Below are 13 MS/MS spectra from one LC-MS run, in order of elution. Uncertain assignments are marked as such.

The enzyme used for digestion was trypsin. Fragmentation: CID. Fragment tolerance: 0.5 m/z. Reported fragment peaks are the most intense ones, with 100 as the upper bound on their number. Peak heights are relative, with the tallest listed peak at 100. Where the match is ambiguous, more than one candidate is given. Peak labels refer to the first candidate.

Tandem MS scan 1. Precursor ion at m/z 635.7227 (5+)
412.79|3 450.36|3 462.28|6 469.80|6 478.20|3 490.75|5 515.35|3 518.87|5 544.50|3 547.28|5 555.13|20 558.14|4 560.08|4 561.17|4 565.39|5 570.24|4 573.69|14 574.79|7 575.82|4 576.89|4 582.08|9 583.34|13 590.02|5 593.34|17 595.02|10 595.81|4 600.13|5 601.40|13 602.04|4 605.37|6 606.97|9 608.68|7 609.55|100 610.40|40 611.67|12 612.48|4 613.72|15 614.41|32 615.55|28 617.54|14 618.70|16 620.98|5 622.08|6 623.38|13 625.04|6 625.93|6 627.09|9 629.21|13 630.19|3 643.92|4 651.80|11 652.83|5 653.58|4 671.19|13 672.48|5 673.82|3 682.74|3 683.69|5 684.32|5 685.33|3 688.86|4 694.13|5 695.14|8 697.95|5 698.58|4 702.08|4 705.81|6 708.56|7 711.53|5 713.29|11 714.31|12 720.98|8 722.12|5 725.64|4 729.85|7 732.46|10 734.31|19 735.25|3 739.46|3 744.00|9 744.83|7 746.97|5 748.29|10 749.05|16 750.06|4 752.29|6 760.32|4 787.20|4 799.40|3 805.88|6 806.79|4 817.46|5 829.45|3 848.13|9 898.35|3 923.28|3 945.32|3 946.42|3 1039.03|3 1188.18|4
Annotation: no assignments
Suggested sequence: unassigned
Precursor neutral mass: 3173.577 Da

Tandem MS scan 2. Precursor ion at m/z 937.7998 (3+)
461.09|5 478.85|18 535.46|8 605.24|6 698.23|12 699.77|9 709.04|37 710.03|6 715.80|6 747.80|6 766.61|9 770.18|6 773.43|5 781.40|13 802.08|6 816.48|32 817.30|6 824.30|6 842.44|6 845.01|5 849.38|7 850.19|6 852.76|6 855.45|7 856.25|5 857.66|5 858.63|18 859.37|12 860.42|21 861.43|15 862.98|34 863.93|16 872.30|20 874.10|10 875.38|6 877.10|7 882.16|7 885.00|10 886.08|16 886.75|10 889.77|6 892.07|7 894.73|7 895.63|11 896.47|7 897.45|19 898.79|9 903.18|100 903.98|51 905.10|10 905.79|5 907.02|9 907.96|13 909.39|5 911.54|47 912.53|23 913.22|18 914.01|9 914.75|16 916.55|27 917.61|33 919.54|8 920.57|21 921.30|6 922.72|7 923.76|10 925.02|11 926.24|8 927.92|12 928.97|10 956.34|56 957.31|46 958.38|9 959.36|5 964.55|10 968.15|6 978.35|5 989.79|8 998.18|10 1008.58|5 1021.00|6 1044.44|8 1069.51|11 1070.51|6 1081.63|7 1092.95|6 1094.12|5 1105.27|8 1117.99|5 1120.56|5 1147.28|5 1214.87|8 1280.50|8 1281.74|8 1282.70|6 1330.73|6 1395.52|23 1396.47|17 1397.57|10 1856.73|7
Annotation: no assignments
Suggested sequence: no reliable match
Precursor neutral mass: 2810.378 Da

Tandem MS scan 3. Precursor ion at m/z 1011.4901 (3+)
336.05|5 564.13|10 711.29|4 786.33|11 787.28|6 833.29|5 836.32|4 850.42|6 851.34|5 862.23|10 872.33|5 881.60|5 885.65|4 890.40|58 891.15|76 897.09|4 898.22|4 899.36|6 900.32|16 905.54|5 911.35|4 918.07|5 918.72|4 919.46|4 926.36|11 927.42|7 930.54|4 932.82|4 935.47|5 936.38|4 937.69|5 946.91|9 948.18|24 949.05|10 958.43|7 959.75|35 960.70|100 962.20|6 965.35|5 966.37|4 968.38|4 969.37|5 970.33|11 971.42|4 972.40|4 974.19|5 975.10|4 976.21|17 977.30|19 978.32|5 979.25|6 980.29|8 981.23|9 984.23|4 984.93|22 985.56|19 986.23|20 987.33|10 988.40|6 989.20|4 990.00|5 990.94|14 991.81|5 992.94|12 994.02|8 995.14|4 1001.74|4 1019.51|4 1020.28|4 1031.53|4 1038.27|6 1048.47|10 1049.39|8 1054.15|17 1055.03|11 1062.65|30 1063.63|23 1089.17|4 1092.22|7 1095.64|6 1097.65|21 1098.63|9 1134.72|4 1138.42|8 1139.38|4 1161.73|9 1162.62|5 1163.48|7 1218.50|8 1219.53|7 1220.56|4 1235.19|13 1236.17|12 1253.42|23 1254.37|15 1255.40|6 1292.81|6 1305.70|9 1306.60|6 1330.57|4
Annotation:
mz,ion
890.40,y15++
1062.65,y9
948.18,y16++
1063.63,y9 13C
1253.42,b10
1097.65,y19++
986.23,b16++
1054.15,y18++
1254.37,b10 13C
1235.19,y21++
926.36,b7
564.13,b4
862.23,y22+++
1161.73,y20++
1305.70,b22++
1138.42,b9
1163.48,y10
927.42,b7 13C
850.42,y7
1292.81,y22++
336.05,b2
965.35,y8
935.47,b15++
1139.38,b9 13C
711.29,b5
Suggested sequence: [+57.0215]-YDLDFKSPDDPSRYITPDQLADLYK (confidence 65%); else YD[+57.0215]LDFKSPDDPSRYITPDQLADLYK (confidence 5%)
Precursor neutral mass: 3031.448 Da

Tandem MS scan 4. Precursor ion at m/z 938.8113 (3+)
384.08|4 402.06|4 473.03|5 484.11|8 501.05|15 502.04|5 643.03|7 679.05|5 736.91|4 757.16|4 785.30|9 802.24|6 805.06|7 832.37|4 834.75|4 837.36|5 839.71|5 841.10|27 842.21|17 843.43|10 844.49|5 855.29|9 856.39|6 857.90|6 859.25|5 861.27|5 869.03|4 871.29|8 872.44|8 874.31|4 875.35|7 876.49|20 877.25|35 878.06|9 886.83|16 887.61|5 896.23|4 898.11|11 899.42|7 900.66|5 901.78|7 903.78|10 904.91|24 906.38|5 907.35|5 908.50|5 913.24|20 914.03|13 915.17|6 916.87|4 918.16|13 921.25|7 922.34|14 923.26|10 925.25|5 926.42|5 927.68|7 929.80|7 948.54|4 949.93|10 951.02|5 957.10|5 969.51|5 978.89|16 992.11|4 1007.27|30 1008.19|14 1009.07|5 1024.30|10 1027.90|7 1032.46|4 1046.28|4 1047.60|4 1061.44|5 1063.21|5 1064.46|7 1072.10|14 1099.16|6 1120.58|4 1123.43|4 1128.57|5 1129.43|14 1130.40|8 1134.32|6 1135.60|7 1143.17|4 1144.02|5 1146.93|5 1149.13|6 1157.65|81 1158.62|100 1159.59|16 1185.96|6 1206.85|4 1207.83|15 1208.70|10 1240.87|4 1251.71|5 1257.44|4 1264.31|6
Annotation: no assignments
Suggested sequence: no reliable match
Precursor neutral mass: 2813.412 Da

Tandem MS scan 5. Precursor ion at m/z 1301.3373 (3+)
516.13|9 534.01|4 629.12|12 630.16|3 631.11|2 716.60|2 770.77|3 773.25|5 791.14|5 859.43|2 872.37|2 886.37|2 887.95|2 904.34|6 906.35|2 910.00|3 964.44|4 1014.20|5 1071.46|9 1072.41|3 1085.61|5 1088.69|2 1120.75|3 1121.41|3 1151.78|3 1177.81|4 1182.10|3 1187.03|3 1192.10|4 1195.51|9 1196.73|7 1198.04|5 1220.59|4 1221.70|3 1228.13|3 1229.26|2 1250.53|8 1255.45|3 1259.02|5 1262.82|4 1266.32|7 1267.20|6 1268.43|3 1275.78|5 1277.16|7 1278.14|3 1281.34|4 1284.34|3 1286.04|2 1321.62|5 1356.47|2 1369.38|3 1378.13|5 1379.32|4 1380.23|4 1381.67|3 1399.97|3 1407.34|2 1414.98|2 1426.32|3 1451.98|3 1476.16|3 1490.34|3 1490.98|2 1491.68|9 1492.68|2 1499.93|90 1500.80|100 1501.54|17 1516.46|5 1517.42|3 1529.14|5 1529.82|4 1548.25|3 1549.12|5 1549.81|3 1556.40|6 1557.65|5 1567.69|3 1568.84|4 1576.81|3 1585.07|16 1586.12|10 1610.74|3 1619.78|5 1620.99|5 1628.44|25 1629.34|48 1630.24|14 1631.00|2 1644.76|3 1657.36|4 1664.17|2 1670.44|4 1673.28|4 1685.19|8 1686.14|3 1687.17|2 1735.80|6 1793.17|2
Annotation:
mz,ion
1499.93,y27++
1629.34,b29++
1628.44,y30++
1585.07,y29++
629.12,b5-H2O
1491.68,y27-NH3++
1195.51,y33+++
516.13,b4-H2O
1071.46,y19++
1685.19,y31++
1277.16,y23++
904.34,b8
1014.20,y18++
1644.76,b15-H2O
1549.81,b14
886.37,b8-H2O
Suggested sequence: [+57.0215]-C[+57.0215]TNTISGIPFNSISLVNVYRPGVHC[+57.0215]ADVEVIATLK (confidence 70%)
Precursor neutral mass: 3900.990 Da

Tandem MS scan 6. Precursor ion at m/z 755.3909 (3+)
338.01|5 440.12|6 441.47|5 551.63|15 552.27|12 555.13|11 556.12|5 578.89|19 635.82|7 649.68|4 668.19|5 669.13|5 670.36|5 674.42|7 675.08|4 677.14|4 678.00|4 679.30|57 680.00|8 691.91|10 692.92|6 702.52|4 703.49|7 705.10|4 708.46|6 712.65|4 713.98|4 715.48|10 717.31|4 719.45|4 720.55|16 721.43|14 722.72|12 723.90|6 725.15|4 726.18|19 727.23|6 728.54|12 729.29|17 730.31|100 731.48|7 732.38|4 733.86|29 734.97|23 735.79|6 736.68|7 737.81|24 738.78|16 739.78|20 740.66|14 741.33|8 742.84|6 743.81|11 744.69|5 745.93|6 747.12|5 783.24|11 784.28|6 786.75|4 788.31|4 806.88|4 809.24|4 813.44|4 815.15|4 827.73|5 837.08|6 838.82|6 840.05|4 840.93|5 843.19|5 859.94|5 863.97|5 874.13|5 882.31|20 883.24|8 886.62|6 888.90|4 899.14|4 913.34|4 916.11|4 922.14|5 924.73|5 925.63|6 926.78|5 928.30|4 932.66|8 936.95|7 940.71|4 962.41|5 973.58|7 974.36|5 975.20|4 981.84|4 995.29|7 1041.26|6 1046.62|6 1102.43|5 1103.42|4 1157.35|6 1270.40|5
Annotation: no assignments
Suggested sequence: no confident match
Precursor neutral mass: 2263.151 Da

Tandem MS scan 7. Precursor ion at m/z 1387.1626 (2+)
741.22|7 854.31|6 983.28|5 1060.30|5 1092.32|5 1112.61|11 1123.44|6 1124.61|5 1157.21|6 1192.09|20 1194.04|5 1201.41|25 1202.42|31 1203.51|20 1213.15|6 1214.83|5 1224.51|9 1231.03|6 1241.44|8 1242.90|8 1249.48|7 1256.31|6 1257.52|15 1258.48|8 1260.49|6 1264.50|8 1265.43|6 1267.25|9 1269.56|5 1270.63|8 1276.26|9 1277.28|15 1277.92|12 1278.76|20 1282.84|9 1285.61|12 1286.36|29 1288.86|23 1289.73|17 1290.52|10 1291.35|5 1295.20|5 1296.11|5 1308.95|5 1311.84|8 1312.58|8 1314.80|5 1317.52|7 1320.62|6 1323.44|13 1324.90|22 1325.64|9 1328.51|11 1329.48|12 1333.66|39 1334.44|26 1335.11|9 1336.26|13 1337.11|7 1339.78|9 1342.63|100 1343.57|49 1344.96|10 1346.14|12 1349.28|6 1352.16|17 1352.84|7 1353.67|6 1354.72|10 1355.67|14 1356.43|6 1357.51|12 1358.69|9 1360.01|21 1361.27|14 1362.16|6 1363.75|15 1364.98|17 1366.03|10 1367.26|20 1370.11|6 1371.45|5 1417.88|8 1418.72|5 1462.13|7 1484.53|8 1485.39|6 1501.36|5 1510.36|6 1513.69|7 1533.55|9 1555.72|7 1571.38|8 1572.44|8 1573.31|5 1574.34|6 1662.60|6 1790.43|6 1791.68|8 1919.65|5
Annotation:
mz,ion
1342.63,b24++ or y24-H2O++
1333.66,b24-H2O++
1286.36,b23++ or y23-H2O++
1201.41,y11
1288.86,y12
1192.09,b21++
1289.73,y12 13C
1112.61,b10
1224.51,b11-NH3
1270.63,y12-H2O
1241.44,b11
1417.88,y13
741.22,b7
1555.72,b14-NH3
854.31,b8
1418.72,y13 13C
1295.20,y23++
Suggested sequence: AIEQADLLQ[+0.9840]EEDESPRSVLEEMGLA (confidence 80%)
Precursor neutral mass: 2772.311 Da

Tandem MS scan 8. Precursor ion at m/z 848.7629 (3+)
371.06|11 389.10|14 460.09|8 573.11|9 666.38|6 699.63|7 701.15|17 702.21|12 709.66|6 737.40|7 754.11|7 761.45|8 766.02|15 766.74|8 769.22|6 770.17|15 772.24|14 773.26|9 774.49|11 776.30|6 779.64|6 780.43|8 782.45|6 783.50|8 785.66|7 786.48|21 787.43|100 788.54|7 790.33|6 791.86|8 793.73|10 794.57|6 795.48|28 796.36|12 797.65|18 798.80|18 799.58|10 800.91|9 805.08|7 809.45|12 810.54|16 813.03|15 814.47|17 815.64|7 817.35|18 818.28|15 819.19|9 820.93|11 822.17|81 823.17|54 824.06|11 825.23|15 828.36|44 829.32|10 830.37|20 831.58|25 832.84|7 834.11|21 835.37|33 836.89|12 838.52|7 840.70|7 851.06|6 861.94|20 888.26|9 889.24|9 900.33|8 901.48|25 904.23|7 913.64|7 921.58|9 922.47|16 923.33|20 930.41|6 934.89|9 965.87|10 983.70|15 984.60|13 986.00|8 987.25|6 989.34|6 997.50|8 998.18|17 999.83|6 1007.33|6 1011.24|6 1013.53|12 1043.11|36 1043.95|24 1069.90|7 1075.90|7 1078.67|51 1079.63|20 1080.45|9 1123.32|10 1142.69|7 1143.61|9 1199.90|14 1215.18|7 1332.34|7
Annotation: no assignments
Suggested sequence: no confident match
Precursor neutral mass: 2543.267 Da

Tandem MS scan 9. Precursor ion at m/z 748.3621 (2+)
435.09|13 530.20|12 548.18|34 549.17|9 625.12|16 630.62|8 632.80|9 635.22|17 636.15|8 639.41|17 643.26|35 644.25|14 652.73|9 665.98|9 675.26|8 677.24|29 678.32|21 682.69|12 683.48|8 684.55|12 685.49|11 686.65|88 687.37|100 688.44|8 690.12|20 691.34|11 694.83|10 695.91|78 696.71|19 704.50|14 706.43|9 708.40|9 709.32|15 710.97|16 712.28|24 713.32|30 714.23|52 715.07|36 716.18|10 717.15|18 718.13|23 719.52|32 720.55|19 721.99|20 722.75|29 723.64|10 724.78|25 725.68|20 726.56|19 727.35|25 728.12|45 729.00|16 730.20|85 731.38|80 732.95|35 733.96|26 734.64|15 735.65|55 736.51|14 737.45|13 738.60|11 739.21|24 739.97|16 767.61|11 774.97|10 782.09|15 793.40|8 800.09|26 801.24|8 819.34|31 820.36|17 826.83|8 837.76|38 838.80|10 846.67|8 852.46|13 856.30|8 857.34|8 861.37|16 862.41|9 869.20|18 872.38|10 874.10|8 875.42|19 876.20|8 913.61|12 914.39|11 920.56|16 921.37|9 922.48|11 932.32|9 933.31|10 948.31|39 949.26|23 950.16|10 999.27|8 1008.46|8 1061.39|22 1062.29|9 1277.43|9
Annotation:
mz,ion
948.31,b9
548.18,y5
819.34,b8
677.24,y6
739.21,prec-H2O++
949.26,b9 13C
1061.39,y10 or b10
820.36,b8 13C
635.22,b6
861.37,y8
435.09,y4 or b4
1277.43,b12
932.32,y9
549.17,y5 13C
862.41,y8 13C
636.15,b6 13C
Suggested sequence: TAFDEAIAELDTLS (confidence 75%)
Precursor neutral mass: 1494.710 Da

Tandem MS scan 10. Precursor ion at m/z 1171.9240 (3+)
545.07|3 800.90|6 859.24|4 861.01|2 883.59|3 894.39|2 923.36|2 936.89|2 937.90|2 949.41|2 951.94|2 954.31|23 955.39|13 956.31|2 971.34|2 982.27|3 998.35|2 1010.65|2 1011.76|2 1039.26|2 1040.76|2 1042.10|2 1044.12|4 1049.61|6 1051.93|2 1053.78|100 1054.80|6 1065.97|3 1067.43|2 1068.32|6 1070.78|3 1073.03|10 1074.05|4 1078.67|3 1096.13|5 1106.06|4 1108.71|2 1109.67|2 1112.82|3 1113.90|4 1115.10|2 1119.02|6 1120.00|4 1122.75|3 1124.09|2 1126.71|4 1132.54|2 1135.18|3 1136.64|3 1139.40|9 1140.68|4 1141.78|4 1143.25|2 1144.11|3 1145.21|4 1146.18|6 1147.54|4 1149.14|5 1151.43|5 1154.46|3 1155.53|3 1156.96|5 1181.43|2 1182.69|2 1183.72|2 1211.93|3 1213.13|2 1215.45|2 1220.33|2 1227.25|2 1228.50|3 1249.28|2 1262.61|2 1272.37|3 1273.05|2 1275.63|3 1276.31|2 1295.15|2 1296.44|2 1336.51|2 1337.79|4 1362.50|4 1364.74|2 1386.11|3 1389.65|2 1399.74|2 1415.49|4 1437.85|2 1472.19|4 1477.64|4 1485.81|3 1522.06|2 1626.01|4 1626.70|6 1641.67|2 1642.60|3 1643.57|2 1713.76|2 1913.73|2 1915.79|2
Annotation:
mz,ion
1053.78,y10
954.31,y9
955.39,y9 13C
1146.18,y22++
1054.80,y10 13C
1140.68,y11
1141.78,y11 13C
1144.11,b22++
1070.78,b21++
Suggested sequence: [+57.0215]-AATAPLLEAVDNLSAFASNPEFSSVPAQISPEGR (confidence 35%)
Precursor neutral mass: 3512.750 Da

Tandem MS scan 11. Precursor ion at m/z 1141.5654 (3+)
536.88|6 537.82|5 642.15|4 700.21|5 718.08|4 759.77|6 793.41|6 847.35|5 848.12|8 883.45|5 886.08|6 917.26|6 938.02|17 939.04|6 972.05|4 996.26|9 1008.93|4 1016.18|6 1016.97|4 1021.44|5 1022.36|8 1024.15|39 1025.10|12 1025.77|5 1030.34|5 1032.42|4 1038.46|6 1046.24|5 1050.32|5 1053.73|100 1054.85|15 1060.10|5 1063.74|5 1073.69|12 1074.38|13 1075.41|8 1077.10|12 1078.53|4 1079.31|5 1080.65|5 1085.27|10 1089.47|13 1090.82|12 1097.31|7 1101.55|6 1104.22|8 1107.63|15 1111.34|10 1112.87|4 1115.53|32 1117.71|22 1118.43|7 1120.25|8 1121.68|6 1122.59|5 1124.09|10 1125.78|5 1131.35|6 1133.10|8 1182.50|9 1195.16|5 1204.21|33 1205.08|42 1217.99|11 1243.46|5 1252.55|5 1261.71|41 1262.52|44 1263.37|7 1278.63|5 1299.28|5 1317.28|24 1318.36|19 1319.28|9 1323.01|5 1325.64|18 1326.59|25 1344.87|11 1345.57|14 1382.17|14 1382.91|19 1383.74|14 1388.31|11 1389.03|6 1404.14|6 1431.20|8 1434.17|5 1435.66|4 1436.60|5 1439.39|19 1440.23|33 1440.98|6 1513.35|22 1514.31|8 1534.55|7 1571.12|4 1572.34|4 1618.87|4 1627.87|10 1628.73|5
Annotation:
mz,ion
1261.71,y22++
1024.15,y18++
1204.21,y21++
1439.39,y25++
1325.64,y23++
938.02,y16++
1382.17,y24++
1073.69,y19++
1085.27,y28+++
Suggested sequence: APNDFNLQDFNVGDYIQAVLDRNLAENISR as its M+1 isotope (confidence 70%); else APNDFN[+0.9840]LQDFNVGDYIQAVLDRNLAENISR (confidence 15%)
Precursor neutral mass: 3421.674 Da (M+1 peak)

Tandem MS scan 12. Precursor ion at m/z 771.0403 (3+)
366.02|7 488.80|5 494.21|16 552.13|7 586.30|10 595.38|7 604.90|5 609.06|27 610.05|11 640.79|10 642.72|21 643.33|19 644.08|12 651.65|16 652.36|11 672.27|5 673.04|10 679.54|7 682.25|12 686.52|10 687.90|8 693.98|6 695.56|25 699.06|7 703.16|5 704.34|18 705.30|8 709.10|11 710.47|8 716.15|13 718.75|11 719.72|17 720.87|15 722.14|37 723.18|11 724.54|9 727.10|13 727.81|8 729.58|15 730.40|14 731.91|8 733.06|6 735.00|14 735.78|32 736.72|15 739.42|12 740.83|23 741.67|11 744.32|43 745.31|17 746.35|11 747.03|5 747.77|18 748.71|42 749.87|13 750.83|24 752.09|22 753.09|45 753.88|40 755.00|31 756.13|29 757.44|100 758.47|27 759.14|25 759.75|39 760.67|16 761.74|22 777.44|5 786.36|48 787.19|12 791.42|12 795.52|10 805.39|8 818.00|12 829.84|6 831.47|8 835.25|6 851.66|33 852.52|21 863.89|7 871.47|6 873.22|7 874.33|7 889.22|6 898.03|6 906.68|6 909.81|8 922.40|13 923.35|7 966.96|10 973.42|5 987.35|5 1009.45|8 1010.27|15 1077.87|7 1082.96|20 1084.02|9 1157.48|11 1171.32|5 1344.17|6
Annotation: no assignments
Suggested sequence: not identified
Precursor neutral mass: 2310.099 Da

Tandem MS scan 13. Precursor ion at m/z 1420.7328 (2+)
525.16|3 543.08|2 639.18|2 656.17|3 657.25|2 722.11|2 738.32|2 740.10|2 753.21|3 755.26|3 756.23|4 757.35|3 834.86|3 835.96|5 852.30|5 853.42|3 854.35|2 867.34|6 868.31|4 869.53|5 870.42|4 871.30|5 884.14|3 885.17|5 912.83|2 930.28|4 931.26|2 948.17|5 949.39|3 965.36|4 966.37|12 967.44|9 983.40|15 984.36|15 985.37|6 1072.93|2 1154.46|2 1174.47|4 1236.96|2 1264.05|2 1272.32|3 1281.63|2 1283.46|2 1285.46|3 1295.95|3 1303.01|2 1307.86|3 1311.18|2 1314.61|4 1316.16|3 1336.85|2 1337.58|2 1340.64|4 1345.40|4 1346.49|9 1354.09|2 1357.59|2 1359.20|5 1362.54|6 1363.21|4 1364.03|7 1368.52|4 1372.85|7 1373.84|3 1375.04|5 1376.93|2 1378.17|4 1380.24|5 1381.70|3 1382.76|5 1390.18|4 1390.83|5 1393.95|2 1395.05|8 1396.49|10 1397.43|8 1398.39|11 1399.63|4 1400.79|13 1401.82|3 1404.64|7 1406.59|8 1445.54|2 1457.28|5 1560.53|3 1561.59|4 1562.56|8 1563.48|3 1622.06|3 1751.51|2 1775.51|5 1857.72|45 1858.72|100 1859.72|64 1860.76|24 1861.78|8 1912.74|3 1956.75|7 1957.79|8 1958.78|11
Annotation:
mz,ion
1857.72,y16
983.40,b9
1400.79,y12
966.37,b9-NH3
967.44,b9-NH3 13C
1957.79,y17 13C
1956.75,y17
867.34,b8-NH3
868.31,b8-NH3 13C
965.36,b9-H2O
930.28,y8
756.23,y6
525.16,b5-H2O
753.21,b7-H2O
1401.82,y12 13C
656.17,b6
1560.53,y13
931.26,y8 13C
738.32,y6-H2O
543.08,b5
Suggested sequence: NLSDLIDLVPSLC[+57.0215]EDLLSSVD[+57.0215]QPLK (confidence 20%); else NLSDLIDLVPSLC[+57.0215]E[+57.0215]DLLSSVDQPLK (confidence 10%); else NLSDLIDLVPSLC[+57.0215]ED[+57.0215]LLSSVDQPLK (confidence 10%)
Precursor neutral mass: 2839.451 Da